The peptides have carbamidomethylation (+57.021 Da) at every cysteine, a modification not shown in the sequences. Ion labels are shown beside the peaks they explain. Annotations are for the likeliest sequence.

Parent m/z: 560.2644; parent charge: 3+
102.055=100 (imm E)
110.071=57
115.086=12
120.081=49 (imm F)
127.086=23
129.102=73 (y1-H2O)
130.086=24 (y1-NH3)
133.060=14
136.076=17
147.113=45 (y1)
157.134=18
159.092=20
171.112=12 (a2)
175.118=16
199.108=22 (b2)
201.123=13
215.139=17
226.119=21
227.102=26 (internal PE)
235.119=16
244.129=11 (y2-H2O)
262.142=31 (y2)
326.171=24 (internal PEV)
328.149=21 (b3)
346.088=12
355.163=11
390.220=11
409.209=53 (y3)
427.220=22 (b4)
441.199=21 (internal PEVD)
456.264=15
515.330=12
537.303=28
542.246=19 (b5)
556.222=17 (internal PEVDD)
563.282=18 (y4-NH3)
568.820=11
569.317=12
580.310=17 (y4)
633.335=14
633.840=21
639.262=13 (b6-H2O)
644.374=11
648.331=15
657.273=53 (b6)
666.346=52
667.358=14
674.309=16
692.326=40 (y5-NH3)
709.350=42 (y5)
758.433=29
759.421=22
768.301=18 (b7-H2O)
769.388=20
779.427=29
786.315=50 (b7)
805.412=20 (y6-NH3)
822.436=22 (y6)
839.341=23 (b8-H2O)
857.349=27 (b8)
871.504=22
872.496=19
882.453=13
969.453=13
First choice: TPEVDDEALEK(carb)FDK - highly likely, 90%
Modifications: carbamylation on K11
Error: -1.2 ppm
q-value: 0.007
Protein's organism: Bos taurus
Measured neutral mass: 1677.771 Da
Residues the ladder does not order: T1-P2

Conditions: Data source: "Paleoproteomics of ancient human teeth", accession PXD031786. Material from Homo sapiens was analysed. Recorded for this sample: material: ancient tooth. Proteolytic enzyme: trypsin. Acquisition was done on Orbitrap Exploris 480.